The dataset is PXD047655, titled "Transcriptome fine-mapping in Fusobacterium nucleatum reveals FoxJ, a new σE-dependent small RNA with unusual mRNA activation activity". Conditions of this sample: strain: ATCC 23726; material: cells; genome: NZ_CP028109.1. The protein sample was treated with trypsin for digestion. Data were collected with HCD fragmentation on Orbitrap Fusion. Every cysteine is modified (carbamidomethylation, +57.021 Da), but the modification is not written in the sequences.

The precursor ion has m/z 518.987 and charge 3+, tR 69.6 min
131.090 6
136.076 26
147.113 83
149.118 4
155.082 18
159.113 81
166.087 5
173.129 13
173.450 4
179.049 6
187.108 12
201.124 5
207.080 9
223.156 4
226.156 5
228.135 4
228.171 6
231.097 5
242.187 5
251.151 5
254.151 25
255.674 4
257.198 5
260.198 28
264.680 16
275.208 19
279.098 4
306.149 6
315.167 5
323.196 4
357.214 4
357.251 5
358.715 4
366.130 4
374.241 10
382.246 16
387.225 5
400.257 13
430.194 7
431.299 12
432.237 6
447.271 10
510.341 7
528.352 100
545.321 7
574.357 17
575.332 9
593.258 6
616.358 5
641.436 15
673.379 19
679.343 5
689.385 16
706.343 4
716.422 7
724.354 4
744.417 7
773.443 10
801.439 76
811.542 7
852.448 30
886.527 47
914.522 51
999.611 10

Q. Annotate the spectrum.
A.
  147.113 y1 +K
  275.208 y2 +K
  431.299 y4 +GV
  528.352 y5 +P
  264.680 y5++
  641.436 y6 +I
  811.542 y8 +GL
  432.237 b3 +FRQ
  545.321 b4 +L
  616.358 b5 +A
  673.379 b6 +G
  744.417 b7 +A
  801.439 b8 +G
  914.522 b9 +L
  257.198 y2-H2O
  357.251 y3-NH3
  716.422 a7
  773.443 a8
  886.527 a9
  155.082 internal PG
  228.171 internal VK
  254.151 internal PGV
  382.246 internal PGVK

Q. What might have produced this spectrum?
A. FRQLAGAGLIPGVKK - 0.99

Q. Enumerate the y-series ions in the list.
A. y1, y2, y4, y5, y6 and y8.

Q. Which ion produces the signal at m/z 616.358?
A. mz=616.358; ion=b5; description=the first 5 residues (FRQLA), charge 1+

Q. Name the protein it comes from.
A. Small ribosomal subunit protein uS14 (rpsN, D5RFB6), residues 78 to 92.

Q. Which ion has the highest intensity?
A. m/z 528.352: y5, the last 5 residues (PGVKK), charge 1+.